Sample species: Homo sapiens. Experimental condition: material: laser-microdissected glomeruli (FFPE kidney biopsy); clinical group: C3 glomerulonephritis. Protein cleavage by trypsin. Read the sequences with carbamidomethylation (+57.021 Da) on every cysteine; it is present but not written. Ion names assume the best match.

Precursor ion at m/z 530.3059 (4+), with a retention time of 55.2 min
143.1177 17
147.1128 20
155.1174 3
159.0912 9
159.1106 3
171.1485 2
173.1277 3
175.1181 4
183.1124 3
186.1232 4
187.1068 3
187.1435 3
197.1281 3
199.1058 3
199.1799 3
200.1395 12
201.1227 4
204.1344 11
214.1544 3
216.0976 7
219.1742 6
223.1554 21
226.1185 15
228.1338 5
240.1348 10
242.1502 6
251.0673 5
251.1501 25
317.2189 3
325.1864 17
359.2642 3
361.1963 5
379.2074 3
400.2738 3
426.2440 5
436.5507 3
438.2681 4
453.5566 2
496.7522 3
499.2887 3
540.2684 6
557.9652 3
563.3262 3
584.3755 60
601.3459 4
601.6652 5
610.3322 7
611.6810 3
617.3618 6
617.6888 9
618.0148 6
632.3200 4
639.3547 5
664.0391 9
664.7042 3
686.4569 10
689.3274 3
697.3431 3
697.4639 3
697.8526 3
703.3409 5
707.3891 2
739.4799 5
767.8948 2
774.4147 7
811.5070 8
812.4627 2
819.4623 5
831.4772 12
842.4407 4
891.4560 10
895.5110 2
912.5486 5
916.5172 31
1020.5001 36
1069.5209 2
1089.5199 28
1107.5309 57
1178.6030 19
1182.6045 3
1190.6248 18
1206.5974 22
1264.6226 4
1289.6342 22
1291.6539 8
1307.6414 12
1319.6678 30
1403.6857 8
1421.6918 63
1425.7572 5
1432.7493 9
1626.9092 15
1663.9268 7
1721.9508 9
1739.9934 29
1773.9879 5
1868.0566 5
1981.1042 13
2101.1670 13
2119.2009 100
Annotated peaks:
* 147.1128 = y1
* 159.1106 = y3++
* 186.1232 = y2-H2O
* 187.1068 = y2-NH3
* 204.1344 = y2
* 223.1554 = a2
* 251.1501 = b2
* 317.2189 = y3
* 361.1963 = b3-H2O
* 379.2074 = b3
* 400.2738 = y7++
* 499.2887 = int(ELNK[+14.0157])
* 563.3262 = b5
* 686.4569 = y6
* 1190.6248 = b10
* 1319.6678 = b11
* 1425.7572 = y12-NH3
* 1432.7493 = b12
* 1626.9092 = y14
* 1739.9934 = y15
* 1868.0566 = y16
Possible peptides:
1. HLQLAIRNDEELNK[+14.0157]LLGK [85%]
2. none of these [15%]
Precursor mass error: -0.6 ppm; Intensity explained: 21%; Bonds covered: 10 of 17; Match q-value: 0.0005; Observed mass: 2117.194 Da; Order not fixed by the main ion series: H1-L2, I6-E10, N13-L15